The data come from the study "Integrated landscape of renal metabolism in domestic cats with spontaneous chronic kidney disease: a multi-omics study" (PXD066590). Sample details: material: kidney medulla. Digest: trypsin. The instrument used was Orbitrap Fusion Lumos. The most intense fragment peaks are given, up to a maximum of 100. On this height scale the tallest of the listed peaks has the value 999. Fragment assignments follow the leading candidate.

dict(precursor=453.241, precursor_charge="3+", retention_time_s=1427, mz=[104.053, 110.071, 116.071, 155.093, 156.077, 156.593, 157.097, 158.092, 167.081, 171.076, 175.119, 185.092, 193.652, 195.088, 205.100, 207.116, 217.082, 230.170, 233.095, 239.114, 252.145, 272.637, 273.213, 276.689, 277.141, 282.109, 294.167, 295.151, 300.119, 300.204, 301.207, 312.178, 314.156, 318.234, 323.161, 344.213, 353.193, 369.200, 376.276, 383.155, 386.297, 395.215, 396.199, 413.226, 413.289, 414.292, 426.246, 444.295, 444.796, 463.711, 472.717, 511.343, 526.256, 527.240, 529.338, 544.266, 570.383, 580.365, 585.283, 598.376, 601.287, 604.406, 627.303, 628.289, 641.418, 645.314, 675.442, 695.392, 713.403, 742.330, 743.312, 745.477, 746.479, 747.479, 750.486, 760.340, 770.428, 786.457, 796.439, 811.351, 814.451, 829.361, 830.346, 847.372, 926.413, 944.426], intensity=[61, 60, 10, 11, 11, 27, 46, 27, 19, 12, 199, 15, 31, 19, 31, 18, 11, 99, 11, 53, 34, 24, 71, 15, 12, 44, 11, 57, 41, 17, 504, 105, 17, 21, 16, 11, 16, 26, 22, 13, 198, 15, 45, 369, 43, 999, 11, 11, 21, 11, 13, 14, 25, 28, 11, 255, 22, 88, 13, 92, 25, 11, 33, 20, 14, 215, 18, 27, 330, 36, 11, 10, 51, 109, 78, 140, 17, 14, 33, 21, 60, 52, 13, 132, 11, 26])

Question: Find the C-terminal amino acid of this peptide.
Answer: Arginine, written R.

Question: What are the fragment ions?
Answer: 175.119 [y1] | 312.178 [y2] | 156.593 [y2^2+] | 413.226 [y3] | 207.116 [y3^2+] | 544.266 [y4] | 272.637 [y4^2+] | 645.314 [y5] | 323.161 [y5^2+] | 760.340 [y6] | 847.372 [y7] | 944.426 [y8] | 472.717 [y8^2+] | 301.207 [b1] | 414.292 [b2] | 511.343 [b3] | 598.376 [b4] | 713.403 [b5] | 814.451 [b6] | 158.092 [y1-NH3] | 294.167 [y2-H2O] | 295.151 [y2-NH3] | 395.215 [y3-H2O] | 396.199 [y3-NH3] | 526.256 [y4-H2O] | 527.240 [y4-NH3] | 627.303 [y5-H2O] | 628.289 [y5-NH3] | 314.156 [y5-H2O^2+] | 742.330 [y6-H2O] | 743.312 [y6-NH3] | 829.361 [y7-H2O] | 830.346 [y7-NH3] | 926.413 [y8-H2O] | 463.711 [y8-H2O^2+] | 580.365 [b4-H2O] | 695.392 [b5-H2O] | 796.439 [b6-H2O] | 273.213 [a1] | 386.297 [a2] | 570.383 [a4] | 786.457 [a6] | 157.097 [int PS-CO] | 167.081 [int PS-H2O] | 185.092 [int PS] | 205.100 [int TM-CO] | 217.082 [int DT] | 233.095 [int TM] | 239.114 [int TH] | 282.109 [int PSD-H2O] | 300.119 [int PSD] | 104.053 [Imm-M] | 110.071 [Imm-H] | 230.170 [tag ion]

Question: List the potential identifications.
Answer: {"[TMT6plex]-AIPSDTMTHR": "very high, 99%"}

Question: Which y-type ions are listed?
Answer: y1, y2, y3, y4, y5, y6, y7 and y8.

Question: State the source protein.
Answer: Inter-alpha-trypsin inhibitor heavy chain 4 (ITIH4, A0ABI7XZM6), residues 752 to 761.

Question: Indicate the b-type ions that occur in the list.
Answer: b1, b2, b3, b4, b5 and b6.